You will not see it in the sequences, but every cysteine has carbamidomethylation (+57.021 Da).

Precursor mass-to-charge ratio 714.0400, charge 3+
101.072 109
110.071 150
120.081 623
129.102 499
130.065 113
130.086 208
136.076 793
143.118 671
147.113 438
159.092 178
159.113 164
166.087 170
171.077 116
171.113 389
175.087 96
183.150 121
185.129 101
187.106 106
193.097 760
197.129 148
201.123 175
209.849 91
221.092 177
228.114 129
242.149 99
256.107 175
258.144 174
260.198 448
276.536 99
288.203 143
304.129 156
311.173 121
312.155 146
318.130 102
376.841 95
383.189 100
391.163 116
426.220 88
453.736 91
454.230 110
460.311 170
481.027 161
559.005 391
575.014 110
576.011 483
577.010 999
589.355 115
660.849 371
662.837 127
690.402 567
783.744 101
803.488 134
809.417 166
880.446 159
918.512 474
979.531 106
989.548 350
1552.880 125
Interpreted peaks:
129.10,y1-H2O
130.09,y1-NH3
136.08,immonium Y
147.11,y1
159.09,immonium W
193.10,a2
221.09,b2
258.14,internal GIS
260.20,y2
304.13,b3-H2O
318.13,internal TES
391.16,b4-H2O
460.31,y4
589.36,y5
690.40,y6
803.49,y7
918.51,y8
989.55,y9
Proposed peptide: GYTSWGISLSVADLTESILK
Chance of being right: 90%
Modifications: none | Molecular formula: C97H154N22O32 | Bonds covered: 9 of 19 | From protein: L-lactate dehydrogenase A-like 6A (LDHAL6A, Q6ZMR3) | Location: 246-265 | Residues whose order the peaks leave open: G1-Y2, T3-V11, S17-I18

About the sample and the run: Sample from Homo sapiens. Recorded for this sample: material: ejaculated spermatozoa. Protease used: trypsin. Tandem mass spectra were obtained by HCD.